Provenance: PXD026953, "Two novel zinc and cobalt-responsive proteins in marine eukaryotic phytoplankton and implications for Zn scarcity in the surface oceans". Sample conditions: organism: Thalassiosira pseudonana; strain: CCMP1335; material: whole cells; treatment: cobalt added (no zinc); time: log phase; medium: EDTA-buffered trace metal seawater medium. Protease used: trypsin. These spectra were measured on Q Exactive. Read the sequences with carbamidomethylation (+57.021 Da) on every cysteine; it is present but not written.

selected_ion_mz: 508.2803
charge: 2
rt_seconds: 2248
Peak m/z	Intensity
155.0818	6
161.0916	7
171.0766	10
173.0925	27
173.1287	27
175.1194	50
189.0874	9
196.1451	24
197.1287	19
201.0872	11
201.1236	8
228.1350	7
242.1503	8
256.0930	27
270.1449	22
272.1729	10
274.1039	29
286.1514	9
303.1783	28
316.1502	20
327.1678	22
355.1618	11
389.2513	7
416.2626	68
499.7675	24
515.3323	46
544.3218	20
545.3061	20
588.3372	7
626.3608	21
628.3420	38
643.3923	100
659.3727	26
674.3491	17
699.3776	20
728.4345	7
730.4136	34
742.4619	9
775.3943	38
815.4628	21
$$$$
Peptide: GDTVQVIQR
How sure: 99%
Other contenders: none close
PTMs: none
Matched intensity: 54%
Bonds covered: 6 of 8
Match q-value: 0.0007
Protein: Large ribosomal subunit protein uL24 C-terminal domain-containing protein (THAPS_23584, B5YNN6)
Location: 35-43
Neutral mass: 1014.546 Da
Order taken from the database: G1-T3
Assigned peaks:
643.3923	y(5)
416.2626	y(3)
175.1194	y(1)
515.3323	y(4)
274.1039	b(3)
303.1783	y(2)
256.0930	b(3)-H2O
173.1287	int TV-CO
499.7675	prec-NH3++
626.3608	y(5)-NH3
316.1502	int DTV
355.1618	b(4)-H2O
286.1514	y(2)-NH3
742.4619	y(6)
242.1503	int IQ
201.1236	int TV
228.1350	int VQ